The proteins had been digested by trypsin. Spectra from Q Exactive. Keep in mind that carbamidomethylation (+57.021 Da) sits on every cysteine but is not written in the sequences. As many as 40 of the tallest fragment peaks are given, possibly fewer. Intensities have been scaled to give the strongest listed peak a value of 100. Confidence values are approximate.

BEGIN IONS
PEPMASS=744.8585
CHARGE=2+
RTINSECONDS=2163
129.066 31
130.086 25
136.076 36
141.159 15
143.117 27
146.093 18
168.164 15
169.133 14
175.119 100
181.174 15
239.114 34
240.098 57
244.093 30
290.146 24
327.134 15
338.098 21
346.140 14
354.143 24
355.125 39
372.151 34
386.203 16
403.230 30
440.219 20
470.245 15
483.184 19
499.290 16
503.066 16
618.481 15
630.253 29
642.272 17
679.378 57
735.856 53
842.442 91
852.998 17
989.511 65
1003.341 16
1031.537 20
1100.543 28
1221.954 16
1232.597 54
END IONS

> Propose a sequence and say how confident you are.
QQDQFYYLLDR
Confidence: very strong

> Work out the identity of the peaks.
136.08 (immonium Y), 175.12 (y1), 239.11 (b2-H2O), 240.10 (b2-NH3), 244.09 (internal QD), 290.15 (y2), 327.13 (internal YY), 354.14 (b3-H2O), 355.13 (b3-NH3), 372.15 (b3), 386.20 (y3-NH3), 403.23 (y3), 440.22 (internal YYL), 483.18 (b4-NH3), 499.29 (y4-NH3), 630.25 (b5-NH3), 679.38 (y5), 735.86 (p-H2O++), 842.44 (y6), 989.51 (y7), 1100.54 (y8-NH3), 1232.60 (y9)

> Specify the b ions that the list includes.
b3.

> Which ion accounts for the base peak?
m/z 175.119 is y1: the last residue (R), charge 1+.

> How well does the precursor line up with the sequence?
Using the theoretical m/z of 744.8595, one obtains an error of -1.4 ppm.